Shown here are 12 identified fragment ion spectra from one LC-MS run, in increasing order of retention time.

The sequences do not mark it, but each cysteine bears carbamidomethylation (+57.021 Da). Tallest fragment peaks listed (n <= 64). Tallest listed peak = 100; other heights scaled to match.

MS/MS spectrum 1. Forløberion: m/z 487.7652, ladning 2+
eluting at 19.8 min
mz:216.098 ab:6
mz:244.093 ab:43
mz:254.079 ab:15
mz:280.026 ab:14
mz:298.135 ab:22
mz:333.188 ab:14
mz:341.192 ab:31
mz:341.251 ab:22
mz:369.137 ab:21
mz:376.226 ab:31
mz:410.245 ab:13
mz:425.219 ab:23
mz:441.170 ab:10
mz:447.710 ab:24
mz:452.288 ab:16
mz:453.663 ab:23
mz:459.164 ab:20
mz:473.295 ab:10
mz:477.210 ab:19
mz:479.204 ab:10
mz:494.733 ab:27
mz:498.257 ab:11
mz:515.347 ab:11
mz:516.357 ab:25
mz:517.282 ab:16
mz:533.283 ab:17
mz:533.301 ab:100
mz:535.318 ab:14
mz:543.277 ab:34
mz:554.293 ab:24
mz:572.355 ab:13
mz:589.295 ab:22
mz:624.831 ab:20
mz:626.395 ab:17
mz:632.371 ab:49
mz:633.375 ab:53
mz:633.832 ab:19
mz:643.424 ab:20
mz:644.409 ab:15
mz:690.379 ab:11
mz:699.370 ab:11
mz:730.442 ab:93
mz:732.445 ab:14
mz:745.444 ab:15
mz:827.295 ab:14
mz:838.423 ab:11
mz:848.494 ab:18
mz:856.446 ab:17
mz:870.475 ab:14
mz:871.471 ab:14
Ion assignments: y3 = 333.188 | y5 = 533.301 | y6 = 632.371 | b2 = 244.093 | b5 = 543.277 | b7 = 699.370 | a2 = 216.098
Call: ENVVTVGTR, 0.99
Monoisotopic mass: 973.5193 Da
Precursor mass error: -3.5 ppm
Explained intensity: 23%
Backbone bonds with an ion: 6 of 8
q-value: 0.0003
Order taken from the database: E1-N2, T8-R9

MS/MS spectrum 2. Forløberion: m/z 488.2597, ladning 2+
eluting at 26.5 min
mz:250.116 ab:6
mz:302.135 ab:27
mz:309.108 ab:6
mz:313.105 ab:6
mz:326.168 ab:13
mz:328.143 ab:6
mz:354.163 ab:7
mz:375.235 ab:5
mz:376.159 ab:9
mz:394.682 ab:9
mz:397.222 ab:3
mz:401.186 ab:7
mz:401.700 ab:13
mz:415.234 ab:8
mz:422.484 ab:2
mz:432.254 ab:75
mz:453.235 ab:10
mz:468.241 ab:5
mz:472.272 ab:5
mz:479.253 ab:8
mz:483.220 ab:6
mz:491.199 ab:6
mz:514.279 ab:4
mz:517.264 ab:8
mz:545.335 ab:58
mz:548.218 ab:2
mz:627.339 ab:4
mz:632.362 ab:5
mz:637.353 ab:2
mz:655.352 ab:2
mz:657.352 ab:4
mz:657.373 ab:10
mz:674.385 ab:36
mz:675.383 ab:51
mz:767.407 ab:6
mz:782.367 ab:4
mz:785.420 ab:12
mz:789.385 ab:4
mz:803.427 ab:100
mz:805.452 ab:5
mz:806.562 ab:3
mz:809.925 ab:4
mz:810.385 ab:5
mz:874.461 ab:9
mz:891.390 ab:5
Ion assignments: y3 = 375.235 | y4 = 432.254 | y5 = 545.335 | y6 = 674.385 | y7 = 803.427 | y8 = 874.461 | b3 = 302.135 | y4-NH3 = 415.234 | y6-NH3 = 657.352 | y7-H2O = 785.420 | precursor-H2O++ = 479.253
Call: TAEELGLSR, 0.99
Monoisotopic mass: 974.5033 Da
Precursor mass error: +1.6 ppm
Explained intensity: 58%
Backbone bonds with an ion: 6 of 8
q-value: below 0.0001
Order taken from the database: L7-R9

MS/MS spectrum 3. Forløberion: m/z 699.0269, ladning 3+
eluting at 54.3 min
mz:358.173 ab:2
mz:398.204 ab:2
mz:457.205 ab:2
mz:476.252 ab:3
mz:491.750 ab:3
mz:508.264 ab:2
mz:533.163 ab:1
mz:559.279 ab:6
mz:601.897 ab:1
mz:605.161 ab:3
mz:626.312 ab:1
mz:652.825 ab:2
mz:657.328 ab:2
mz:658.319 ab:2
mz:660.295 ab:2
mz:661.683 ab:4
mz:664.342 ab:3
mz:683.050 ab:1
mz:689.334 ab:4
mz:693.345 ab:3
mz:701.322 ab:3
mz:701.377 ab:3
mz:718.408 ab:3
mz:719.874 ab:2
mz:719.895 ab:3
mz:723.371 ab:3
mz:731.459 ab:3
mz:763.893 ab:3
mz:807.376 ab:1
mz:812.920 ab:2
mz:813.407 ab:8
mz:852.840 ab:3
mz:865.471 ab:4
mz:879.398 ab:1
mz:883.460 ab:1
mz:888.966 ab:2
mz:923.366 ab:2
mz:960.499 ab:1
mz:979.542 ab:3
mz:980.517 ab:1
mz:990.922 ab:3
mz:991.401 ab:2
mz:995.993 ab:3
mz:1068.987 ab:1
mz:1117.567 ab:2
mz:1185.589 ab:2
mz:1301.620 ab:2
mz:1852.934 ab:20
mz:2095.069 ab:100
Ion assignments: y7 = 718.408 | y8 = 865.471 | y13++ = 719.874 | y15++ = 812.920 | y17 = 1852.934 | b3 = 358.173 | b6 = 657.328 | b9++ = 508.264 | b12++ = 689.334 | y7-NH3 = 701.377 | precursor-NH3+++ = 693.345 | precursor = 2095.069
Call: NKDIADTKETNFLNSLSGK, 0.90
Monoisotopic mass: 2094.0593 Da
Precursor mass error: -0.2 ppm
Explained intensity: 62%
Backbone bonds with an ion: 7 of 18
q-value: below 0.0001
Order taken from the database: N1-K2, A5-D6, T7-E9, T10-N11, L13-K19

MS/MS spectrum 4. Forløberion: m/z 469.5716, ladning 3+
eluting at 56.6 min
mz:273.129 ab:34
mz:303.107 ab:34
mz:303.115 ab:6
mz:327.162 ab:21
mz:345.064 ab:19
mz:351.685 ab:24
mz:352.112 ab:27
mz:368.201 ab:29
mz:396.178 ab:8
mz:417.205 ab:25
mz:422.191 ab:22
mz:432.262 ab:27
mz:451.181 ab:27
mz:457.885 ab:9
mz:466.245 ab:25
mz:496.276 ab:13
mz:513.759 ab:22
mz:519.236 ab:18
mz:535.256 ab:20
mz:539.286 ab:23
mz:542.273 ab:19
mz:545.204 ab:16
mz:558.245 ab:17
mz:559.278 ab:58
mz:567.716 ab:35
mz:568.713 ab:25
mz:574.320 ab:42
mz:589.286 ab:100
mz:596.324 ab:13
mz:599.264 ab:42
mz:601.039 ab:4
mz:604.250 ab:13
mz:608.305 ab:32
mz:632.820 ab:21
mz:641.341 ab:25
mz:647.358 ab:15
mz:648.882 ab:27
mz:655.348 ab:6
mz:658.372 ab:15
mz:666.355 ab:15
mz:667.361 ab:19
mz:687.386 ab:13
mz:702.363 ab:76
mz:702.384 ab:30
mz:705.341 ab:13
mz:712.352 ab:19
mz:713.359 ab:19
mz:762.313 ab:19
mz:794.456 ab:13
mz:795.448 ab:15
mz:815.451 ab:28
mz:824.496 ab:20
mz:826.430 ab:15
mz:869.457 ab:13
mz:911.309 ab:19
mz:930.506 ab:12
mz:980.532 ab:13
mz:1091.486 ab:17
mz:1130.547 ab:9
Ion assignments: y4 = 589.286 | y5 = 702.363 | y5++ = 351.685 | y6 = 815.451 | y9++ = 559.278 | y10++ = 632.820 | b7 = 705.341
Call: AAFGMNIIYHNR, 0.90
Monoisotopic mass: 1405.6925 Da
Precursor mass error: +0.3 ppm
Explained intensity: 24%
Backbone bonds with an ion: 5 of 11
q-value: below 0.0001
Order taken from the database: G4-N6, Y9-R12

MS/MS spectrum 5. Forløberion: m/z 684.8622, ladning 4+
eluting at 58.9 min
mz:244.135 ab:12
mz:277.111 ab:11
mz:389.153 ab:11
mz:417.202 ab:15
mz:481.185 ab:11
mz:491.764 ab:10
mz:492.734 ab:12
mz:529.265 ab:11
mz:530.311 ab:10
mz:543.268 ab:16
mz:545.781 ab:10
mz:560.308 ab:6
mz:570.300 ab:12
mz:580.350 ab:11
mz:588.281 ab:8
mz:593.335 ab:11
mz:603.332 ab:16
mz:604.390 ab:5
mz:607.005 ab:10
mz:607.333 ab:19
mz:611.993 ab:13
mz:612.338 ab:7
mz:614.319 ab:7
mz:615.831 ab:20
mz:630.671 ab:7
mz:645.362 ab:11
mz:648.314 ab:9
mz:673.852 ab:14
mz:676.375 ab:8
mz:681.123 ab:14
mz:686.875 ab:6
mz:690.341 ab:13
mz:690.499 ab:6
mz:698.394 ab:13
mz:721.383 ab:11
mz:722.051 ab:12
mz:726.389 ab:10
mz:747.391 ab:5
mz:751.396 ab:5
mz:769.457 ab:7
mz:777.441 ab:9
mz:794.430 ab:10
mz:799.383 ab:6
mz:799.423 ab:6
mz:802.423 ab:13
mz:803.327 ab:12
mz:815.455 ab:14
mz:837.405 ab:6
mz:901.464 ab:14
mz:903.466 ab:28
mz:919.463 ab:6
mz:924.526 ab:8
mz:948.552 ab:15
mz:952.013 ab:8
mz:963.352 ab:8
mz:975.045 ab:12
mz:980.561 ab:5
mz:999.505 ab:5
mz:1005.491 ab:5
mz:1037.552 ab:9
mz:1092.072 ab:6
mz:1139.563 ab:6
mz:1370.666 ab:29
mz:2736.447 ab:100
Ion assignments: y5 = 560.308 | y7 = 802.423 | y8 = 903.466 | y10++ = 570.300 | y16+++ = 607.005 | y19+++ = 721.383 | b6 = 690.341 | b14++ = 799.423 | b16+++ = 611.993 | b19+++ = 726.389 | y5-NH3 = 543.268 | b12-NH3 = 1370.666 | precursor = 2736.447
Call: FELGKDVEFHGKPLHVTIEPNTTK, 0.90
Monoisotopic mass: 2735.4283 Da
Precursor mass error: -3.1 ppm
Explained intensity: 35%
Backbone bonds with an ion: 7 of 23
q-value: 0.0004
Order taken from the database: F1-K5, V7-E8, F9-L14, H15-V16, I18-E19, P20-K24

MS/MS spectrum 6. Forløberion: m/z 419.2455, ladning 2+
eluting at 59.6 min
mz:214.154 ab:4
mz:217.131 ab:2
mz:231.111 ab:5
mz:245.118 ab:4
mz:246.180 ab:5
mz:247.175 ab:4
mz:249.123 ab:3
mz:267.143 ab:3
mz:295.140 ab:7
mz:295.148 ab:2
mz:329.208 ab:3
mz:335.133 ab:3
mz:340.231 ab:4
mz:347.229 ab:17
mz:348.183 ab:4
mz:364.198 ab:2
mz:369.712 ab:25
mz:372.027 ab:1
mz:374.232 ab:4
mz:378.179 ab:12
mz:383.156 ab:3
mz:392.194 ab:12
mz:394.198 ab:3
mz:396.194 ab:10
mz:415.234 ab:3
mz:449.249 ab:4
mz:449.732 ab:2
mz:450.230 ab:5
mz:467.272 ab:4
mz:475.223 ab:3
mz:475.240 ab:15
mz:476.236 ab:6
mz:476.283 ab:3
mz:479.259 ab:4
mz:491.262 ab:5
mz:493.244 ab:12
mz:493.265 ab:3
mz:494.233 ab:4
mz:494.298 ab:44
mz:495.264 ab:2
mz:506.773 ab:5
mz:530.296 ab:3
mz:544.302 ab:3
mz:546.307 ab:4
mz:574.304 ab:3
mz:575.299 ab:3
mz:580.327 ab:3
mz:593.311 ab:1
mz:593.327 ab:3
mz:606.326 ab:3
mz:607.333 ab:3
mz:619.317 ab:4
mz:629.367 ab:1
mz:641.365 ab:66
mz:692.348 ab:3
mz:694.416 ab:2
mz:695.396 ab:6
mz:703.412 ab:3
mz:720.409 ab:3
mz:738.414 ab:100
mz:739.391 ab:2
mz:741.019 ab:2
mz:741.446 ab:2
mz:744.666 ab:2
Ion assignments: y2 = 246.180 | y3 = 347.229 | y4 = 494.298 | y5 = 641.365 | y6 = 738.414 | y6++ = 369.712 | b4 = 491.262 | y4-H2O = 476.283 | y6-H2O = 720.409 | b5-H2O = 574.304 | int(FT-H2O) = 231.111 | int(FT) = 249.123 | int(FFT-H2O) = 378.179 | int(PFF) = 392.194 | int(FFT) = 396.194 | int(PFFT) = 493.244
Call: VPFFTVK, 0.99
Monoisotopic mass: 836.4796 Da
Precursor mass error: -3.8 ppm
Explained intensity: 67%
Backbone bonds with an ion: 5 of 6
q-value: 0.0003
Order taken from the database: V6-K7

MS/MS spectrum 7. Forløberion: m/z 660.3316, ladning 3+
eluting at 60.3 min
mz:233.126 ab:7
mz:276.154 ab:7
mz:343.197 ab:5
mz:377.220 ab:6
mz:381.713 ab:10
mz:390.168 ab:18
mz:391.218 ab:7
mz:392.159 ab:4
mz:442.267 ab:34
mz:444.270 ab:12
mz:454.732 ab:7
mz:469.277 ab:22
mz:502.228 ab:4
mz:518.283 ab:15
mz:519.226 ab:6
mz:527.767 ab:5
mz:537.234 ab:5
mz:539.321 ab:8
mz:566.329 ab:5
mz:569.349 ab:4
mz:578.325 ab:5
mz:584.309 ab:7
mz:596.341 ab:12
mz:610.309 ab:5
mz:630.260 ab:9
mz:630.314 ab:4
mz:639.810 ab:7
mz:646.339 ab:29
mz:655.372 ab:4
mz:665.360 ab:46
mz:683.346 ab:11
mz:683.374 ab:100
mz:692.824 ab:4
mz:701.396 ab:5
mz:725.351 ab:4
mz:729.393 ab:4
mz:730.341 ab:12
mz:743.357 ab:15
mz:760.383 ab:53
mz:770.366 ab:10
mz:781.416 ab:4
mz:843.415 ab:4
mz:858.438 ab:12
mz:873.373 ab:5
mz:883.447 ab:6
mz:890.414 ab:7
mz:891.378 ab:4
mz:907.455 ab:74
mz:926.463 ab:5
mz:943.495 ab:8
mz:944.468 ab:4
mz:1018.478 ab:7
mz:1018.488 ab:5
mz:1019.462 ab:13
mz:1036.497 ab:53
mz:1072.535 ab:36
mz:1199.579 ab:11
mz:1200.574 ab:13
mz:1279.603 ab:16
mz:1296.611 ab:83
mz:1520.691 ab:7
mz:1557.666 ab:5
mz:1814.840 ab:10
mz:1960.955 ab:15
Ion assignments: y2 = 276.154 | y4 = 518.283 | y5 = 646.339 | y6 = 760.383 | y7 = 907.455 | y8 = 1036.497 | y10 = 1296.611 | b3 = 343.197 | b4 = 442.267 | b5 = 539.321 | b6 = 596.341 | b7 = 683.374 | b9 = 943.495 | b10 = 1072.535 | b11++ = 610.309 | y6-NH3 = 743.357 | y7-NH3 = 890.414 | y8-H2O = 1018.488 | y8-NH3 = 1019.462 | y10-NH3 = 1279.603 | y10-H2O++ = 639.810 | y13-NH3 = 1520.691 | b6-H2O = 578.325 | b7-H2O = 665.360 | b8-H2O++ = 381.713 | b9-NH3 = 926.463 | b10-H2O++ = 527.767 | b15-H2O++ = 843.415 | b16-H2O = 1814.840 | int(PYE) = 390.168 | int(PGSPY) = 502.228 | int(PYEF) = 537.234
Call: DVKVPGSPYEFNQELEK, 0.99
Monoisotopic mass: 1977.9684 Da
Precursor mass error: +2.3 ppm
Explained intensity: 75%
Backbone bonds with an ion: 11 of 16
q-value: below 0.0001
Order taken from the database: D1-K3, P8-Y9, E14-L15, E16-K17

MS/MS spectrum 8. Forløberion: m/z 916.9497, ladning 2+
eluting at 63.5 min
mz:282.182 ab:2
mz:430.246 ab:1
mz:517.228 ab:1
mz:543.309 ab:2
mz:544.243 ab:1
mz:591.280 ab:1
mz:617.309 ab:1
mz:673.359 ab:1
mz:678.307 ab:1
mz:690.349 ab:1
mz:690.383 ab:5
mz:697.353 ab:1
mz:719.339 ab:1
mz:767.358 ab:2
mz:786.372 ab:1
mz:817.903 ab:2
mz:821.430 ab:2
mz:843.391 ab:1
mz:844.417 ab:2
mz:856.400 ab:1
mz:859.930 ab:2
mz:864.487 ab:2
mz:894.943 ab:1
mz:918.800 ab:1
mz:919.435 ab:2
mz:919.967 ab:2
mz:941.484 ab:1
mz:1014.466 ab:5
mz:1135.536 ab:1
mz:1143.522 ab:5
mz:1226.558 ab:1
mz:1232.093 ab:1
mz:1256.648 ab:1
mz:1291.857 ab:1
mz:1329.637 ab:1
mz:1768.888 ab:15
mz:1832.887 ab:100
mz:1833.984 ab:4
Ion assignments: y7 = 856.400 | y9 = 1014.466 | y10 = 1143.522 | y13++ = 767.358 | b5 = 543.309 | b6 = 690.383 | b3-H2O = 282.182 | b6-NH3 = 673.359 | precursor = 1832.887
Call: VTVDKFEASAGWFM[Oxidation]TK, 0.90
Monoisotopic mass: 1831.8815 Da
Precursor mass error: +1.8 ppm
Explained intensity: 69%
Backbone bonds with an ion: 5 of 15
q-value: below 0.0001
Order taken from the database: V1-V3, D4-K5, A8-S9, A10-K16

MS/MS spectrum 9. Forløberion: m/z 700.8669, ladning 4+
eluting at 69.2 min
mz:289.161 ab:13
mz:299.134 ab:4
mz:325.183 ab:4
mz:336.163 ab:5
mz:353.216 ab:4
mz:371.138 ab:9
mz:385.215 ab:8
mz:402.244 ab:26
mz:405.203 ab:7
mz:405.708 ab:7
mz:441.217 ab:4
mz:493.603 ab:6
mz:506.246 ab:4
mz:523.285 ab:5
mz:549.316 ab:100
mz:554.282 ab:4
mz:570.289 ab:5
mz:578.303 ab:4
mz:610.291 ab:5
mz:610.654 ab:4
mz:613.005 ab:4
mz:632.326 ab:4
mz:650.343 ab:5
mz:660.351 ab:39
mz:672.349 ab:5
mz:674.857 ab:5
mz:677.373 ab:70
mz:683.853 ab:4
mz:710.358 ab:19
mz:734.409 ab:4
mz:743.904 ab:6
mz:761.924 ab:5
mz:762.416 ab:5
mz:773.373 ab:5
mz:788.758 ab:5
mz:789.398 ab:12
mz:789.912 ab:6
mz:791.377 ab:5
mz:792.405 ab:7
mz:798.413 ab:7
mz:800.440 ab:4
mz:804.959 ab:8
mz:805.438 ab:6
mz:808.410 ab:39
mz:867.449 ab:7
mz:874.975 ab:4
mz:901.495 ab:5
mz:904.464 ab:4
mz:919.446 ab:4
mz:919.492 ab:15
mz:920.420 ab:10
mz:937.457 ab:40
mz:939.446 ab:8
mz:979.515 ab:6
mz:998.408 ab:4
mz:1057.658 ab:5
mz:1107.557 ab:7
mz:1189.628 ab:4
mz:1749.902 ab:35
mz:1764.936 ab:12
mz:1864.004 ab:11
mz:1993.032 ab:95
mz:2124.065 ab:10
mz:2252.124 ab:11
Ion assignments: y2 = 289.161 | y3 = 402.244 | y4 = 549.316 | y5 = 677.373 | y6 = 808.410 | y7 = 937.457 | y9 = 1107.557 | y9++ = 554.282 | y23++++ = 672.349 | b6 = 710.358 | b17 = 1864.004 | b18 = 1993.032 | b19 = 2124.065 | b20 = 2252.124 | y3-NH3 = 385.215 | y5-NH3 = 660.351 | y6-NH3 = 791.377 | y7-H2O = 919.446 | y7-NH3 = 920.420 | b7-H2O = 789.398 | b16-NH3++ = 867.449
Call: NNPDLRPIKTNTTEVGLEMQFLNR, 0.90
Monoisotopic mass: 2799.4338 Da
Precursor mass error: +1.7 ppm
Explained intensity: 67%
Backbone bonds with an ion: 9 of 23
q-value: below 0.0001
Order taken from the database: N2-R6, P7-V15, G16-L17, N23-R24

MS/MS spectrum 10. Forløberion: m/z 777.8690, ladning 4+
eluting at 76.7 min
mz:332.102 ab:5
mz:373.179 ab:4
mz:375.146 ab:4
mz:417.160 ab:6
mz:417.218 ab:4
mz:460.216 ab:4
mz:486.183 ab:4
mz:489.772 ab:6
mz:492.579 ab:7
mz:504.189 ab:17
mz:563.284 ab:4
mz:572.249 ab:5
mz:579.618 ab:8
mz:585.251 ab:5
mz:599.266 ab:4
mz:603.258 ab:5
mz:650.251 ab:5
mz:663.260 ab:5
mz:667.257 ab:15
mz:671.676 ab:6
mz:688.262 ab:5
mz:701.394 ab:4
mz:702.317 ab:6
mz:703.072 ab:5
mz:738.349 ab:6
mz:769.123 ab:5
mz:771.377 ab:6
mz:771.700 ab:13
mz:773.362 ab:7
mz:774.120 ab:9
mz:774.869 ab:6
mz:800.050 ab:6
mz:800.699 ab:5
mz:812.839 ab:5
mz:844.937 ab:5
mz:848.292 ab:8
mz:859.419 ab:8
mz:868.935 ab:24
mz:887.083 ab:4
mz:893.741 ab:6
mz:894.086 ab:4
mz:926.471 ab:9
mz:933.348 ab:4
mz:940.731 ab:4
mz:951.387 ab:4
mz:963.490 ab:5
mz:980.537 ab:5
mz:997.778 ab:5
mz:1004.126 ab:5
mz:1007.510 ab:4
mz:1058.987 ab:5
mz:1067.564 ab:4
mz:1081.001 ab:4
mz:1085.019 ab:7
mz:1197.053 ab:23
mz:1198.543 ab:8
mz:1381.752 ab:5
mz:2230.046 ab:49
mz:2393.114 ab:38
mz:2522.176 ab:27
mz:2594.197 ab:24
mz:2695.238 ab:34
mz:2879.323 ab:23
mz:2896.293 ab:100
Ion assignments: y8++ = 489.772 | y14++ = 868.935 | y14+++ = 579.618 | y16+++ = 671.676 | y18 = 2230.046 | y19 = 2393.114 | y19++ = 1197.053 | y20 = 2522.176 | y23++++ = 703.072 | y24 = 2896.293 | y24-NH3 = 2879.323 | precursor-H2O++++ = 773.362 | int(DTAE) = 417.160
Call: VISDTAEYGCYLFDHACKPLLTEFMK, 0.90
Monoisotopic mass: 3107.4443 Da
Precursor mass error: +0.8 ppm
Explained intensity: 48%
Backbone bonds with an ion: 8 of 25
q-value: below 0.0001
Order taken from the database: V1-I2, D4-A6, G9-C10, Y11-L12, F13-K18, P19-K26

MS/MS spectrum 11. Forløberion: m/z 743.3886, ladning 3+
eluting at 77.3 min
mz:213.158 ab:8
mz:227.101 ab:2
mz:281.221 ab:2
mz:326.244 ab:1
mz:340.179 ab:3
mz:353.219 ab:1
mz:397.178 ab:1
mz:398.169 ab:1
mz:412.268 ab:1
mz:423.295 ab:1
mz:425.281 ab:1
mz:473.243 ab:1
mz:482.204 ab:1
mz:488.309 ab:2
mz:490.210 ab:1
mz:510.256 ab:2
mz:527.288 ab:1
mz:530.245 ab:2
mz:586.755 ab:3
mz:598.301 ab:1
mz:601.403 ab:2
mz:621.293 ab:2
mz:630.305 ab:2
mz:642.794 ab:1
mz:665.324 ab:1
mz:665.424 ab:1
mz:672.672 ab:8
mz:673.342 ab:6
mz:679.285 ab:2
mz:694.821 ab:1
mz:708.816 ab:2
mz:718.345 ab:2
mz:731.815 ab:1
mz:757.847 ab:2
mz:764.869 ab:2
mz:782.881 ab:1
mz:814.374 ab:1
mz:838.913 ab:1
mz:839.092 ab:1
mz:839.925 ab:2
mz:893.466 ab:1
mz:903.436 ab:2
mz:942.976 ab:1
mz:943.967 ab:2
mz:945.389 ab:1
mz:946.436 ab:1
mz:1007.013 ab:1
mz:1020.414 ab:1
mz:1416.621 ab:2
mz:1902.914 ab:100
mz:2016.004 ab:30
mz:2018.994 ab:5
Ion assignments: y4 = 488.309 | y5 = 601.403 | y14++ = 838.913 | y15++ = 903.436 | y16 = 1902.914 | y17 = 2016.004 | y17+++ = 672.672 | b2 = 213.158 | b3 = 326.244 | b4 = 423.295 | b6 = 665.424 | b14++ = 814.374 | int(PE) = 227.101 | int(PELSTH) = 665.324
Call: VIIPELSTHFDEDMIVLEK, 0.90
Monoisotopic mass: 2227.1446 Da
Precursor mass error: -0.3 ppm
Explained intensity: 72%
Backbone bonds with an ion: 7 of 18
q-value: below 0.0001
Order taken from the database: V1-I2, S7-M14, V16-K19

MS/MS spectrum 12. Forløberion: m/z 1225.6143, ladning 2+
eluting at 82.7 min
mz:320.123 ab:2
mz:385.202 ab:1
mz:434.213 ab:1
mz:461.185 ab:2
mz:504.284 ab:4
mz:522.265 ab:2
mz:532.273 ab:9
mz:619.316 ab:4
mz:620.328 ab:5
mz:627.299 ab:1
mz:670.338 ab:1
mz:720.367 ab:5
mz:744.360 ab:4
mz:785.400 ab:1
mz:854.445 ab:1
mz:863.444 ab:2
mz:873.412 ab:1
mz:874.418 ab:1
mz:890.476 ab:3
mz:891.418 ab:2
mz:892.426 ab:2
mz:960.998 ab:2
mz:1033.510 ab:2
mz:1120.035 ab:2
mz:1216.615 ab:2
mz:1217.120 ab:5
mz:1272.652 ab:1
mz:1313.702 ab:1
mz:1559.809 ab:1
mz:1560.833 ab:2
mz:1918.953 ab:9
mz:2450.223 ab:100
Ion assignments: y4 = 522.265 | y5 = 619.316 | y6 = 720.367 | y8 = 890.476 | y15 = 1559.809 | y18 = 1918.953 | y19++ = 1033.510 | b4 = 385.202 | b5 = 532.273 | b7 = 744.360 | b8 = 891.418 | b8-H2O = 873.412 | precursor-H2O++ = 1216.615 | precursor-NH3++ = 1217.120 | precursor = 2450.223 | int(DGF) = 320.123 | b8 iso1 = 892.426
Call: LVDGFPDFPGIISDSGLTPAEFR, 0.90
Monoisotopic mass: 2449.2165 Da
Precursor mass error: -1.0 ppm
Explained intensity: 85%
Backbone bonds with an ion: 8 of 22
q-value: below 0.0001
Order taken from the database: L1-G4, P6-D7, P9-S15, G16-L17, A20-R23

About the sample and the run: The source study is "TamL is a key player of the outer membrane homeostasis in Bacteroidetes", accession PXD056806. The sample was sourced from Flavobacterium johnsoniae. Experimental condition: medium: CYE medium. Enzyme used for proteolysis: trypsin. Recorded on timsTOF Pro.